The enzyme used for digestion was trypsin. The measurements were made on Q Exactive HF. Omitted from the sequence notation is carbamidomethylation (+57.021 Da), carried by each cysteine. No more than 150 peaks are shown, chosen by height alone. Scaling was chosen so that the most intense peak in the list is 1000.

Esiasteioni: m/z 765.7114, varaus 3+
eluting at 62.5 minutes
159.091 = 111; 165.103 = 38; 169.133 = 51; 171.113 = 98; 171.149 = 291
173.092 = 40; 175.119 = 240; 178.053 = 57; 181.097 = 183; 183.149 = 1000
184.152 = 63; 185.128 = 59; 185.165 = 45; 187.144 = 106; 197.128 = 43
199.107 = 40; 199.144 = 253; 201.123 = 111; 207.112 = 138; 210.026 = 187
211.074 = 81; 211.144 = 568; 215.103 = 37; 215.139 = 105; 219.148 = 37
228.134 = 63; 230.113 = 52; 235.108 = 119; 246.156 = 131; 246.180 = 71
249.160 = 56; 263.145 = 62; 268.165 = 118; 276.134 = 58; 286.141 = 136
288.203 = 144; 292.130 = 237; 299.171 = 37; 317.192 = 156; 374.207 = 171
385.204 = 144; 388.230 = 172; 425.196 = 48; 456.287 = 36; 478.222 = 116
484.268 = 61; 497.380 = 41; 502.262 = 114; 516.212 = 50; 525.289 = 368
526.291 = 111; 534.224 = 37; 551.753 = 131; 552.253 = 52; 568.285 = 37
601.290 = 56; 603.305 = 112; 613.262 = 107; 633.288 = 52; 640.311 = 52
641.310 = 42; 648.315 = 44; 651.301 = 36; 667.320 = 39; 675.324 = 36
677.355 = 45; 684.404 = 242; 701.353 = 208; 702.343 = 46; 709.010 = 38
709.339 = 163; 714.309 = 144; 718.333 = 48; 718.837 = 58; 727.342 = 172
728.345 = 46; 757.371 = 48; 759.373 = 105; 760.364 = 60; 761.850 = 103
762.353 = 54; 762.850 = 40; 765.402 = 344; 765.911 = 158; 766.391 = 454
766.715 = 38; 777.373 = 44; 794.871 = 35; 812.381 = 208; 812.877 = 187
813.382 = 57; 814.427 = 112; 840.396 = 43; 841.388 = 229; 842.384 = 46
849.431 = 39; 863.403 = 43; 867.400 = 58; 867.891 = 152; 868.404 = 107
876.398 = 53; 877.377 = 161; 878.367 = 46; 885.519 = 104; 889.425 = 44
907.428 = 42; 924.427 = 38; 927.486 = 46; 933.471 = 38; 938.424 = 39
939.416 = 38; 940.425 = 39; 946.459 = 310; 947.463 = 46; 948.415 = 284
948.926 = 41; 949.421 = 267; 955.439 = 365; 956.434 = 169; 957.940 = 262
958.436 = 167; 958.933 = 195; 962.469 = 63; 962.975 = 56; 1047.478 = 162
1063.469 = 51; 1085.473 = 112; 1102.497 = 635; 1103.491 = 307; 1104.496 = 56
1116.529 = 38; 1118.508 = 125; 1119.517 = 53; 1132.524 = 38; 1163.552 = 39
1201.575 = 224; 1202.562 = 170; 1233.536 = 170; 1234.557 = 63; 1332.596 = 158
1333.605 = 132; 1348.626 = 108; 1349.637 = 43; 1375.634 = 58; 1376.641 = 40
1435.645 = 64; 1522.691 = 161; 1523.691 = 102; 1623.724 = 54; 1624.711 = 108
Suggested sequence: AVPIYQTSSFVFNNSDHAAAR
Match confidence: secure
Chemical formula: C102H151N29O32 | Calculated mass: 2294.1080 Da | Precursor error: +1.9 ppm | Precursor neutral mass: 2294.112 Da
Peak annotations:
1102.497 y10
525.289 y5
955.439 y9
1103.491 y10 isotope
957.940 y17++
175.119 y1
841.388 y8
1201.575 y11
812.381 y15++
958.933 y17++ 2nd isotope
812.877 y15++ isotope
727.342 y7
388.230 y4
374.207 internal PIY
956.434 y9 isotope
958.436 y17++ isotope
709.339 y7-H2O
1522.691 y14
317.192 y3
867.891 y16-NH3++
246.156 y2
551.753 y10++
268.165 b3
478.222 y9++
502.262 internal PIYQ
1085.473 y10-NH3
526.291 y5 isotope
1348.626 y12
761.850 y14++
1523.691 y14 isotope
171.113 b2
1435.645 y13
263.145 y5++
867.400 y16-H2O++
718.837 y13++ isotope
813.382 y15++ 2nd isotope
1104.496 y10 2nd isotope
601.290 y11++
1623.724 y15
762.353 y14++ isotope
876.398 y16++
640.311 y6
552.253 y10++ isotope
718.333 y13++
728.345 y7 isotope
842.384 y8 isotope
1349.637 y12 isotope
641.310 y6 isotope
762.850 y14++ 2nd isotope
709.010 y19+++